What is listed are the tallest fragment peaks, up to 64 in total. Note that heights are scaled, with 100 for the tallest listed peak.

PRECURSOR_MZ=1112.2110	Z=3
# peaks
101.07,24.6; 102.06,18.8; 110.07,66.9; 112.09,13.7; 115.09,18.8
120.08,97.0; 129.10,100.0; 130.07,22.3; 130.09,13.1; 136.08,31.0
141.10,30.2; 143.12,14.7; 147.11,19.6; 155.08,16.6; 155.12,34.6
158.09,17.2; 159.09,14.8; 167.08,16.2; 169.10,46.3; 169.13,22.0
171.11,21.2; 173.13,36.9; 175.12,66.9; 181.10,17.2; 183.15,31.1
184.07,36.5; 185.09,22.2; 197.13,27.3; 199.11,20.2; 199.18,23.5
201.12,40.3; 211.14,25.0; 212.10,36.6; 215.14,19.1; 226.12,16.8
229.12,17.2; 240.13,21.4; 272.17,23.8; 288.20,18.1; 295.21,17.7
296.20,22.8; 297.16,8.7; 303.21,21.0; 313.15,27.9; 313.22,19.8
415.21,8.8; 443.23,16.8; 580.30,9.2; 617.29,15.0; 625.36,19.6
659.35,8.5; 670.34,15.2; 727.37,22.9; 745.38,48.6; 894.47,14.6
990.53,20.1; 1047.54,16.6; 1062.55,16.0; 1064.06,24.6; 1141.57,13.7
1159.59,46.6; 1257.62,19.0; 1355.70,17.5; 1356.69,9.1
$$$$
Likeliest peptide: KLAPNTPPSLFQPAPSHIT(ph)PPHT(ph)PTEDRK (likely, 65%) / KLAPNTPPS(ph)LFQPAPSHITPPHT(ph)PTEDRK (long shot, 10%) / KLAPNTPPSLFQPAPS(ph)HITPPHT(ph)PTEDRK (long shot, 10%)
The doubt is over which residue is modified.
Measured neutral mass: 3333.611 Da
Identified fragments for the leading candidate: 101.07 imm Q | 102.06 imm E | 110.07 imm H | 112.09 imm R-NH3 | 120.08 imm F | 129.10 y_1-H2O | 130.09 y_1-NH3 | 147.11 y_1 | 197.13 b_4-NH3²⁺ | 295.21 b_3-H2O | 296.20 b_3-NH3 | 297.16 int(QPA) | 303.21 y_2 | 313.15 int(PNT) | 313.22 b_3 | 580.30 y_10-H3PO4²⁺ | 625.36 b_6 | 727.37 y_6-H2O | 745.38 y_6 | 990.53 b_19-H3PO4²⁺ | 1159.59 y_10-H3PO4

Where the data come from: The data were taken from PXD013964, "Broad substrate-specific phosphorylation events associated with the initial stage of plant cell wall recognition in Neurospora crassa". organism=Neurospora crassa. The study asks how Neurospora crassa changes protein phosphorylation in the first minutes after sensing plant cell wall-related sugars. Sucrose-grown wild-type mycelium was starved briefly, then shifted for 2 min to D-galacturonic acid plus L-rhamnose, D-glucose, D-xylose, cellobiose or glucomannodextrins, or kept for 1 h without carbon, with 4 biological replicates. Global proteome and IMAC-enriched phosphoproteome were measured label-free. Sample conditions: strain: FGSC 2489; genotype: wild type; medium: Vogel's salts, pre-grown on 2% sucrose; treatment: D-galacturonic acid + L-rhamnose; dose: 1 mM each; time: 2 minute; extract: IMAC phosphopeptide enrichment. The digest was prepared with trypsin. MS used: Q Exactive.